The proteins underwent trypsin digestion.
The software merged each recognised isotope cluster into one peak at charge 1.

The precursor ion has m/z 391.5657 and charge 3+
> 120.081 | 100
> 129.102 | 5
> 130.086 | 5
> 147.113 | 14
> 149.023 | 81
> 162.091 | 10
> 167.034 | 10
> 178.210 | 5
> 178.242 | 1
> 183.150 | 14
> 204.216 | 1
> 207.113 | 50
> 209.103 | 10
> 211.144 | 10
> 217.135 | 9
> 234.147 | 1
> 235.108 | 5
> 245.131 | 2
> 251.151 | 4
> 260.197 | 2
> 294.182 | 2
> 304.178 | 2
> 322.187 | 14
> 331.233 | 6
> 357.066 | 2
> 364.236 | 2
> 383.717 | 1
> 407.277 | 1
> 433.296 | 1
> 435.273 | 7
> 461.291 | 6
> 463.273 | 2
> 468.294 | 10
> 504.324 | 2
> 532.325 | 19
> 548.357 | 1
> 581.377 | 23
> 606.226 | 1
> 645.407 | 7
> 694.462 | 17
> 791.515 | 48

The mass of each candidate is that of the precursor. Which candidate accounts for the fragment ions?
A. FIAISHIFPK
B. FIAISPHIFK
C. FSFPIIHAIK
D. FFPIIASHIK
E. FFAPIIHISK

Option C: FSFPIIHAIK.

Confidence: 99%
Assignments:
imm(F)	120.08
y1-H2O	129.10
y1-NH3	130.09
y1	147.11
PI-CO internal	183.15
a2	207.11
HA internal	209.10
PI internal	211.14
FP-CO internal	217.14
b2	235.11
FP internal	245.13
IH internal	251.15
y2	260.20
IHA internal	322.19
y3	331.23
IIH internal	364.24
IIHA internal	435.27
PIIH internal	461.29
y4	468.29
PIIHA internal	532.33
y5	581.38
PIIHAI internal	645.41
y6	694.46
y7	791.52